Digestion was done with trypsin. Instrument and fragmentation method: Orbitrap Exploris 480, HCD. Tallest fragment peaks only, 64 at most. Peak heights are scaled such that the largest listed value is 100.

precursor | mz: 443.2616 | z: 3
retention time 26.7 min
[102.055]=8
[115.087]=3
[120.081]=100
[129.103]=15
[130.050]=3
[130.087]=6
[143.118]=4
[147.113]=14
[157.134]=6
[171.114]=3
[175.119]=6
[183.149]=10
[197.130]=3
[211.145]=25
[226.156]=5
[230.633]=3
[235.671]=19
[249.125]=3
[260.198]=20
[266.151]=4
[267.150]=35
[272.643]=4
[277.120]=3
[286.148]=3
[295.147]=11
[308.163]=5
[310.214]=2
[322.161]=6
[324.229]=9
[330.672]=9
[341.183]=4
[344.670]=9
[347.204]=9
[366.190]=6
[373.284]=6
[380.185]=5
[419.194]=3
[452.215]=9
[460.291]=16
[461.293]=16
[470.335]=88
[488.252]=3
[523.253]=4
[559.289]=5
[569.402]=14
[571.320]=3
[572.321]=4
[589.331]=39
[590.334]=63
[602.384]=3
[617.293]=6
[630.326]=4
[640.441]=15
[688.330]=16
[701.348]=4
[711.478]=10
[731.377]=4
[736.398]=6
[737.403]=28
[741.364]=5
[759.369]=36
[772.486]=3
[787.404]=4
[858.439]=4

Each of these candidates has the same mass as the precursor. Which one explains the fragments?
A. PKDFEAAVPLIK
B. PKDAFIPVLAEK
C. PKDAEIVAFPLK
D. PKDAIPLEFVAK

Pick A, PKDFEAAVPLIK.

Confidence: confident, 99%
Fragment ions: 102.055 imm. E; 120.081 imm. F; 129.103 y1-H2O; 130.087 y1-NH3; 143.118 AV-CO internal; 147.113 y1; 171.114 AV internal; 183.149 PL-CO internal; 197.130 VP internal; 211.145 PL internal; 226.156 b2; 235.671 y4^2; 249.125 FE-CO internal; 260.198 y2; 277.120 FE internal; 310.214 VPL internal; 324.229 PLI internal; 341.183 b3; 344.670 b6^2; 373.284 y3; 380.185 b7^2; 419.194 FEAA internal; 470.335 y4; 488.252 b4; 569.402 y5; 617.293 b5; 640.441 y6; 688.330 b6; 711.478 y7; 731.377 a7; 741.364 b7-H2O; 759.369 b7; 858.439 b8